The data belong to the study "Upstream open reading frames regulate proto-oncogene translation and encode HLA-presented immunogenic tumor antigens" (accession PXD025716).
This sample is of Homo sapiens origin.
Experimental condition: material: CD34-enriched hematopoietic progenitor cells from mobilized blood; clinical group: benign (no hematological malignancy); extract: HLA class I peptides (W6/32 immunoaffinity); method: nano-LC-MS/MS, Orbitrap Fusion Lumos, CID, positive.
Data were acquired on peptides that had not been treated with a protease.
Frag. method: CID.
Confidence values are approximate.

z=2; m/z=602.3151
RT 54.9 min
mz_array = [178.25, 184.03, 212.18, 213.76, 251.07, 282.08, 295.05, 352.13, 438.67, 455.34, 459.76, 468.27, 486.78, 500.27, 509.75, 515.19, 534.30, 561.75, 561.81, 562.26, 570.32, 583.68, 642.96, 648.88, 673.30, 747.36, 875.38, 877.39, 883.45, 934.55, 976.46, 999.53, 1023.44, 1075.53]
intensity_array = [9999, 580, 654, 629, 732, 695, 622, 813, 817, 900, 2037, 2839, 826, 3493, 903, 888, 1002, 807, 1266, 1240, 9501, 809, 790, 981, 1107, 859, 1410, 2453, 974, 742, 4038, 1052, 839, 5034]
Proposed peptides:
1) KVVKFSYM[Oxidation]W, 99%
Mods: oxidation on M8 | Elemental formula: C59H86N12O13S | Mass error: -0.1 ppm | Share of listed intensity explained: 45% | Backbone bonds with an ion: 7 of 8 | Neutral mass: 1202.616 Da | Residues the ladder does not order: F5-S6
Ions assigned:
352.13: y2+
455.34: b4+
500.27: b8++
515.19: y3+
570.32: p-CH4SO++
877.39: y6+
976.46: y7+
999.53: b8+
1075.53: y8+